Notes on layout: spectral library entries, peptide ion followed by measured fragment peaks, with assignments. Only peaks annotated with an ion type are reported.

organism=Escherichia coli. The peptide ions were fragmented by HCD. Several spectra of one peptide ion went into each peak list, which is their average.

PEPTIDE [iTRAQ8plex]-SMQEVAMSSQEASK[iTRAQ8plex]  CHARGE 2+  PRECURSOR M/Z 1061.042
780.390: 100 = b4
879.459: 80 = b5
392.244: 74 = b1
950.498: 67 = b6
451.319: 55 = y1
651.346: 49 = b3
305.212: 38 = tag ion
1081.541: 38 = b7
538.351: 36 = y2
609.389: 35 = y3
523.287: 35 = b2
1040.556: 32 = y7
1242.642: 24 = y9
1171.599: 22 = y8
752.393: 20 = a4
738.436: 19 = y4
495.288: 18 = a2
1082.529: 16 = b7 13C
953.521: 16 = y6
104.054: 15 = Imm-M
258.110: 15 = internal-QE
1053.530: 13 = a7
1341.684: 13 = y10
1168.555: 12 = b8
1052.523: 12 = p-NH3²⁺
505.276: 11 = b2-H2O
1172.584: 11 = y8 13C
1583.724: 11 = b12
101.072: 10 = Imm-Q
851.461: 10 = a5
Reliability: 0.99